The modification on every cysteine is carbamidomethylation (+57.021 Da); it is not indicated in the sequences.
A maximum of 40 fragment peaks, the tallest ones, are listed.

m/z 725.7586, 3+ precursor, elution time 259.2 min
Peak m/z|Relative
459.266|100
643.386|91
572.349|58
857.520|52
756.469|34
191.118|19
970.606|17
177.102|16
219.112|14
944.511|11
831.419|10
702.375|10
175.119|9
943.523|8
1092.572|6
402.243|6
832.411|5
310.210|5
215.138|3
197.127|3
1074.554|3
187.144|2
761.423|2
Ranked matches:
1. AFTTQLVSLMLLTLALGQVR | 0.99
Formula: C99H171N25O27S
Calculated monoisotopic mass: 2174.2497 Da
Explained intensity: 92%
Protein match: Glutamine--fructose-6-phosphate aminotransferase [isomerizing] (glmS, Q88BX8)
Protein's organism: Pseudomonas putida
Peak annotations:
175.119: y1
187.144: internal LT-CO
191.118: a2
197.127: internal LT-H2O
215.138: internal LT
219.112: b2
402.243: y3
459.266: y4
572.349: y5
643.386: y6
756.469: y7
761.423: b7
831.419: b8-NH3
857.520: y8
943.523: b9-H2O
944.511: b9-NH3
970.606: y9
1074.554: b10-H2O
1092.572: b10

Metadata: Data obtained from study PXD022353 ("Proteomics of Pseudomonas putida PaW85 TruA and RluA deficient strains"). The biological source of the sample is Pseudomonas putida KT2440. Experimental condition: strain: PaW85 (KT2440 isogenic); material: whole cells; genotype: truA deletion; medium: M9 glucose + casamino acids; time: mid-log phase. Proteins were proteolysed with trypsin. Data acquired on LTQ Orbitrap XL.